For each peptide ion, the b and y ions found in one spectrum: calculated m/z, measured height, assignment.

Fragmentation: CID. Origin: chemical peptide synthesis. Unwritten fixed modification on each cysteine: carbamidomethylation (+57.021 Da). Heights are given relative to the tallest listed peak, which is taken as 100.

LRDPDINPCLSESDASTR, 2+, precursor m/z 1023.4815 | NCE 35
{363.199, 2} (y(3));{385.219, 54} (b(3));{434.236, 60} (y(4));{482.272, 2} (b(4));{541.258, 1} (b(9)^2);{549.263, 3} (y(5));{563.246, 2} (y(10)^2);{597.299, 87} (b(5));{611.772, 1} (y(11)^2);{636.295, 17} (y(6));
{710.383, 11} (b(6));{749.354, 2} (b(13)^2);{765.337, 4} (y(7));{824.426, 24} (b(7));{831.375, 2} (y(15)^2);{842.386, 3} (b(15)^2);{852.369, 12} (y(8));{921.479, 1} (b(8));{965.453, 4} (y(9));{966.939, 2} (y(17)^2);
{1081.510, 4} (b(9));{1194.594, 8} (b(10));{1222.537, 40} (y(11));{1281.626, 4} (b(11));{1336.580, 19} (y(12));{1410.668, 18} (b(12));{1449.664, 100} (y(13));{1497.700, 2} (b(13));{1564.691, 2} (y(14));{1612.727, 81} (b(14));
{1661.744, 88} (y(15));{1683.764, 3} (b(15));{1770.796, 2} (b(16));{1776.771, 7} (y(16));{1871.844, 4} (b(17))

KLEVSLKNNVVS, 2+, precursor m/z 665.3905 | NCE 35
{242.186, 4} (b(2));{371.229, 6} (b(3));{456.779, 9} (b(8)^2);{470.297, 18} (b(4));{513.801, 4} (b(9)^2);{532.273, 4} (y(5));{557.329, 7} (b(5));{563.335, 39} (b(10)^2);{601.343, 2} (y(11)^2);{612.869, 100} (b(11)^2);
{670.413, 18} (b(6));{773.452, 5} (y(7));{798.508, 8} (b(7));{860.484, 14} (y(8));{912.551, 2} (b(8));{959.552, 8} (y(9));{1026.594, 2} (b(9));{1088.595, 10} (y(10));{1125.663, 6} (b(10));{1201.679, 7} (y(11))

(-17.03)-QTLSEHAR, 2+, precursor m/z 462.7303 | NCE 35
{175.119, 19} (y(1));{213.087, 1} (b(2));{246.156, 47} (y(2));{256.632, 2} (y(4)^2);{300.148, 45} (y(5)^2);{326.171, 9} (b(3));{356.690, 37} (y(6)^2);{383.215, 100} (y(3));{407.214, 2} (y(7)^2);{413.203, 22} (b(4));
{512.258, 65} (y(4));{599.290, 75} (y(5));{679.305, 29} (b(6));{712.374, 5} (y(6));{750.342, 14} (b(7))

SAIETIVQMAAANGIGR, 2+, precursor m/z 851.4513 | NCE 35
{345.224, 9} (y(3));{401.203, 4} (b(4));{402.246, 31} (y(4));{502.251, 5} (b(5));{516.289, 84} (y(5));{587.326, 86} (y(6));{600.830, 4} (y(12)^2);{615.335, 20} (b(6));{651.353, 2} (y(13)^2);{658.363, 100} (y(7));
{714.403, 25} (b(7));{715.875, 26} (y(14)^2);{729.400, 62} (y(8));{772.417, 5} (y(15)^2);{807.935, 7} (y(16)^2);{842.462, 90} (b(8));{860.441, 47} (y(9));{973.502, 40} (b(9));{988.499, 47} (y(10));{1044.539, 69} (b(10));
{1087.568, 66} (y(11));{1115.577, 66} (b(11));{1186.614, 65} (b(12));{1200.652, 9} (y(12));{1300.657, 26} (b(13));{1301.699, 20} (y(13));{1357.678, 18} (b(14));{1430.742, 2} (y(14));{1470.762, 54} (b(15));{1527.784, 13} (b(16))

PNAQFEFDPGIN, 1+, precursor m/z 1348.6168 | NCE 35
{558.267, 9} (b(5));{687.310, 12} (b(6));{834.378, 12} (b(7));{938.425, 3} (y(8));{949.405, 100} (b(8));{1103.479, 3} (b(10));{1216.563, 12} (b(11))